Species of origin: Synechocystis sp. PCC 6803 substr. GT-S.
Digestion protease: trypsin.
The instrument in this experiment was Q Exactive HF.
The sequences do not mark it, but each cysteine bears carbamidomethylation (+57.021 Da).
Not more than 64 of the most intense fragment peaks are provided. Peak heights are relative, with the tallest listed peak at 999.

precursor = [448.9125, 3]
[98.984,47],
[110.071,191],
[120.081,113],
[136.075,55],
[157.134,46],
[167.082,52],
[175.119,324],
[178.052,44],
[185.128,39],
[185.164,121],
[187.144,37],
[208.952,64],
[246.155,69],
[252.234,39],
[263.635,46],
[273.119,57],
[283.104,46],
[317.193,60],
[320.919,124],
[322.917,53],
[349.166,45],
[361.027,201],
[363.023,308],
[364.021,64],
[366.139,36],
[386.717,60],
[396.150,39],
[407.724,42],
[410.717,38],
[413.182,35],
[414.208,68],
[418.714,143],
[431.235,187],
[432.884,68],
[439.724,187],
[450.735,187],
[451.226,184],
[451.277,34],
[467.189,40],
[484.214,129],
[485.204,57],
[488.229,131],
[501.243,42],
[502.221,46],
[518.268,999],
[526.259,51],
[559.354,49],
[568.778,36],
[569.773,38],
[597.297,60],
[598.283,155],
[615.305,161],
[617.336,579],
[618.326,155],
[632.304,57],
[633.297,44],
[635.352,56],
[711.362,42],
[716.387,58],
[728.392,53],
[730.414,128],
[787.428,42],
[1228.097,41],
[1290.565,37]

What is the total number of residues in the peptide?
It has 14 residues.

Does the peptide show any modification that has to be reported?
Modifications to report: none.

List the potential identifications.
ITGNASAIVSNAAR
Est. probability: 99%

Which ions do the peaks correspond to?
175.119 y(1) | 246.155 y(2) | 317.193 y(3) | 431.235 y(4) | 518.268 y(5) | 617.336 y(6) | 730.414 y(7) | 615.305 b(7) | 728.392 b(8) | 414.208 y(4)-NH3 | 501.243 y(5)-NH3 | 526.259 b(6)-H2O | 597.297 b(7)-H2O | 598.283 b(7)-NH3 | 711.362 b(8)-NH3 | 187.144 a(2) | 157.134 AI-CO internal | 185.128 AI internal | 273.119 TGN internal

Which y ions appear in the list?
y1, y2, y3, y4, y5, y6 and y7.

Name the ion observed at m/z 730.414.
m/z 730.414 is identified as y(7), representing the last 7 residues (IVSNAAR), charge 1+.